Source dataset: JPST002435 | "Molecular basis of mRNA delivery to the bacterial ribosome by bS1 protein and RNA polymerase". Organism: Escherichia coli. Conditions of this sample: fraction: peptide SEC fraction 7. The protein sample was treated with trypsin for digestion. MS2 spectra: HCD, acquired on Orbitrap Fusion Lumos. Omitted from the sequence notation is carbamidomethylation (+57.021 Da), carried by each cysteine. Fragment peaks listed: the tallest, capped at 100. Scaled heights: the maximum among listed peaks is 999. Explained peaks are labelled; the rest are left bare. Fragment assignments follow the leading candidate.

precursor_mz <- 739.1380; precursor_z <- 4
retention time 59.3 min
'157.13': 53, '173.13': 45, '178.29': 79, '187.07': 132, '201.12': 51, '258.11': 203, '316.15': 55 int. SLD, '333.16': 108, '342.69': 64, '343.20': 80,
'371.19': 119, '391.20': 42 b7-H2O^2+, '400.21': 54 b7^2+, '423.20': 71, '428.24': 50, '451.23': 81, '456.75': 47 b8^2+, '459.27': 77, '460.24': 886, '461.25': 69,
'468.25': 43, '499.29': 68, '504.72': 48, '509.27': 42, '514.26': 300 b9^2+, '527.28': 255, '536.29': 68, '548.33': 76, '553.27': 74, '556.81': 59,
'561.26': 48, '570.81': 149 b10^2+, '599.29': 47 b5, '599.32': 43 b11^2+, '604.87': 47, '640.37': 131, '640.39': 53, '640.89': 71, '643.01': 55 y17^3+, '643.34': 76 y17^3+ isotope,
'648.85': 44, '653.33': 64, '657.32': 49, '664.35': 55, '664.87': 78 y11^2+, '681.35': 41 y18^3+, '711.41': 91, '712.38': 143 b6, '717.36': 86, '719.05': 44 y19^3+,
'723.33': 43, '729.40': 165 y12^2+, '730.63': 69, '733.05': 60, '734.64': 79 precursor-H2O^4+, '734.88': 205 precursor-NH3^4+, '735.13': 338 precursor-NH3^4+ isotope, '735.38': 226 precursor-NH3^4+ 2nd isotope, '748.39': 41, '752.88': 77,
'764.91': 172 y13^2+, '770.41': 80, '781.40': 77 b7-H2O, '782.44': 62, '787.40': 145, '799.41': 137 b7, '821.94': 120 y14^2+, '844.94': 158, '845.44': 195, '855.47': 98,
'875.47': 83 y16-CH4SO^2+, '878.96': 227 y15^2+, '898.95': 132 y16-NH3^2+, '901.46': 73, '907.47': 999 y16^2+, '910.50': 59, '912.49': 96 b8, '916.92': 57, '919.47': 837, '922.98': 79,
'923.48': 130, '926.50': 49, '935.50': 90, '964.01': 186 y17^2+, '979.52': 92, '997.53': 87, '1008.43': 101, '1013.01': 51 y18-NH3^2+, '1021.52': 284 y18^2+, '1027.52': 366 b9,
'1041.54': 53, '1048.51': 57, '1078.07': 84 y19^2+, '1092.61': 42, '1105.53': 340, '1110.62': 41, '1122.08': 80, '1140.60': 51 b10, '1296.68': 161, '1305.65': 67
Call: VNRDNISLDLGNNAEAVILREDM[Oxidation]LPR
Confidence: 90%
Modifications: oxidation on M23
Elemental formula: C123H209N39O43S
Theoretical neutral mass: 2952.5087 Da
Matched intensity: 42%
Bond coverage: 11 of 25
Organism: Escherichia coli
Probable second peptide in the scan: GEAIGVIAAQSIGEPGTQLTM[Oxidation]R, 3+, precursor 739.05. Ions: 187.07 [b2] | 258.11 [b3] | 371.19 [b4] | 423.20 [y3] | 527.28 [b6] | 536.29 [y4] | 640.37 [b7] | 664.35 [y5] | 711.41 [b8] | 782.44 [b9] | 910.50 [b10] | 919.47 [y8] | 997.53 [b11] | 1048.51 [y9] | 1105.53 [y10] | 1110.62 [b12] | 1296.68 [b14] | 1305.65 [y12]